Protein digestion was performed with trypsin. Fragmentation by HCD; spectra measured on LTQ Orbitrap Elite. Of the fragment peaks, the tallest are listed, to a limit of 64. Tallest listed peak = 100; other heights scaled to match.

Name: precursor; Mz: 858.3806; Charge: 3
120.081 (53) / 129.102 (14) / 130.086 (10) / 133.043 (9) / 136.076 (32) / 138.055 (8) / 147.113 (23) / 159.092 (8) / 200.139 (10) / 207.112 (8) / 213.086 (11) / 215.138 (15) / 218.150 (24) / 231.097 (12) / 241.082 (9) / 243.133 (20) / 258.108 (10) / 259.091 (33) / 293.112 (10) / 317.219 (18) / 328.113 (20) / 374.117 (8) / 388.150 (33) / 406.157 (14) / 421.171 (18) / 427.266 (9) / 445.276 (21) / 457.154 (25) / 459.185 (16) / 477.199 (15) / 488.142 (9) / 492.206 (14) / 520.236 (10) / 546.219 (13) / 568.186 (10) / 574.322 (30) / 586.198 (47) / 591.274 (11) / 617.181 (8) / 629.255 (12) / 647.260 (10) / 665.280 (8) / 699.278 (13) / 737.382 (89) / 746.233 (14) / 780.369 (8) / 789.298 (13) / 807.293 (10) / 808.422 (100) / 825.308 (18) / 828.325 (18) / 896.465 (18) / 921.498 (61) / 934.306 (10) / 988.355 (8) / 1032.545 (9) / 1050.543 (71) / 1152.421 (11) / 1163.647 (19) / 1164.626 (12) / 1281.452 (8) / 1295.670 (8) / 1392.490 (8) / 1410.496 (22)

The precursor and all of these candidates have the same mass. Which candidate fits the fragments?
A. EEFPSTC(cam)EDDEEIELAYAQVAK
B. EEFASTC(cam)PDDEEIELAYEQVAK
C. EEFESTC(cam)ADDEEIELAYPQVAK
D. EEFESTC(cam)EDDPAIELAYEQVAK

Result: B, EEFASTC(cam)PDDEEIELAYEQVAK. Per candidate, the matched b and y ions number 6 for A, 18 for B, 6 for C and 13 for D.

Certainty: high, 99%
What each peak is:
* 808.42 = y(7)
* 737.38 = y(6)
* 1050.54 = y(9)
* 921.50 = y(8)
* 120.08 = imm F
* 586.20 = PDDEE internal
* 388.15 = b(3)-H2O
* 259.09 = b(2)
* 136.08 = imm Y
* 574.32 = y(5)
* 457.15 = PDDE internal
* 218.15 = y(2)
* 147.11 = y(1)
* 1410.50 = b(12)
* 445.28 = y(4)
* 243.13 = EI internal
* 328.11 = PDD internal
* 1163.65 = y(10)
* 825.31 = b(7)
* 421.17 = YEQ internal
* 317.22 = y(3)
* 459.19 = b(4)-H2O
* 215.14 = EI-CO internal
* 477.20 = b(4)
* 129.10 = y(1)-H2O
* 492.21 = AYEQ internal
* 406.16 = b(3)
* 699.28 = PDDEEI internal
* 546.22 = b(5)-H2O
* 231.10 = a(2)
* 213.09 = PD internal
* 1152.42 = b(10)
* 130.09 = y(1)-NH3
* 258.11 = EQ internal
* 647.26 = b(6)-H2O
* 807.29 = b(7)-H2O
* 293.11 = YE internal
* 520.24 = YEQV internal
* 200.14 = y(2)-H2O
* 241.08 = b(2)-H2O
* 427.27 = y(4)-H2O
* 1032.55 = y(9)-H2O
* 488.14 = C(cam)PDD internal
* 133.04 = imm C(cam)
* 1392.49 = b(12)-H2O
* 1281.45 = b(11)
* 374.12 = DEE internal
* 665.28 = b(6)